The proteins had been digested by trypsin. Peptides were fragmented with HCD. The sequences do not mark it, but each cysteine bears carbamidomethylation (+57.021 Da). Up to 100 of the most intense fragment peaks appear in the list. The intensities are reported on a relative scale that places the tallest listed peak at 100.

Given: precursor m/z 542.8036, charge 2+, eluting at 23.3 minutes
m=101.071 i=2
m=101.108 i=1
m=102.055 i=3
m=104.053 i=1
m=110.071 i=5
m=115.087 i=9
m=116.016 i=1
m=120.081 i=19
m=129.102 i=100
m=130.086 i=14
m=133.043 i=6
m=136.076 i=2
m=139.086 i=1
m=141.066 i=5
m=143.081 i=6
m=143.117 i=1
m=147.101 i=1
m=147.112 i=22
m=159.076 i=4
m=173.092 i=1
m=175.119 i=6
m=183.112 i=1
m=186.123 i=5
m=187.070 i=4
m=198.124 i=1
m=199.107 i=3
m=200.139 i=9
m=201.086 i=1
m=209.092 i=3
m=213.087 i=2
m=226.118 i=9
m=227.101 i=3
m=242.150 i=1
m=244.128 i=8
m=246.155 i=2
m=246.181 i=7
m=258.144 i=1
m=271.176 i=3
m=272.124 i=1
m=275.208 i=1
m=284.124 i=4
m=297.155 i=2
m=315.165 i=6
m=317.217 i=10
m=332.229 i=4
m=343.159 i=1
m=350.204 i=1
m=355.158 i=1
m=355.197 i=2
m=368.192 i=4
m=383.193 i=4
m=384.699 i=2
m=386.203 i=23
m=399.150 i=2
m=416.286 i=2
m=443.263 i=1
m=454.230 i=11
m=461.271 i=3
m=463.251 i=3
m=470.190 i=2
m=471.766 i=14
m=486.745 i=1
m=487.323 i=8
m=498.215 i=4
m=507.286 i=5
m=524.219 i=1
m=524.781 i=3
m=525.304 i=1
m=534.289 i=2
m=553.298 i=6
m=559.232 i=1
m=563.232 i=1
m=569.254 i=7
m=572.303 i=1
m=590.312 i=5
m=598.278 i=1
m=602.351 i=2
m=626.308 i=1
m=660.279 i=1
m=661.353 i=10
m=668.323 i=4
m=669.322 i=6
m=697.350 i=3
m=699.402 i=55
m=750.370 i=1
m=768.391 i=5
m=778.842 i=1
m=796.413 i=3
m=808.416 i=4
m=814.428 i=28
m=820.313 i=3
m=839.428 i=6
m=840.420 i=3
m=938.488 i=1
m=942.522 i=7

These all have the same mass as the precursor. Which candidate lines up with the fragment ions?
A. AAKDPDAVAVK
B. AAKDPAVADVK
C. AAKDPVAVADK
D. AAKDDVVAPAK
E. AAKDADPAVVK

Selected: A, AAKDPDAVAVK.

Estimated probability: 99%
Peak identities: [(129.10, "y1-18"), (699.40, "y7"), (814.43, "y8"), (386.20, "b4"), (147.11, "y1"), (471.77, "y9^2+"), (130.09, "y1-17"), (454.23, "int(PDAVA)"), (317.22, "y3"), (200.14, "int(AK)"), (115.09, "a2"), (487.32, "y5"), (244.13, "int(KD)"), (246.18, "y2"), (942.52, "y9"), (315.17, "int(AKD)"), (553.30, "int(PDAVAV)"), (669.32, "b7"), (143.08, "b2"), (839.43, "b9"), (507.29, "y10^2+"), (768.39, "b8"), (284.12, "int(PDA)"), (159.08, "int(DA-28)"), (187.07, "int(DA)"), (383.19, "int(PDAV)"), (368.19, "b4-18"), (271.18, "b3"), (463.25, "y9-17^2+"), (796.41, "y8-18"), (416.29, "y4"), (213.09, "int(DP)"), (399.15, "int(DPDA)"), (384.70, "b8^2+"), (602.35, "y6"), (534.29, "precursor-17^2+"), (350.20, "y7^2+"), (938.49, "b10"), (242.15, "int(AVA)"), (101.11, "imm K"), (750.37, "b8-18"), (598.28, "b6")]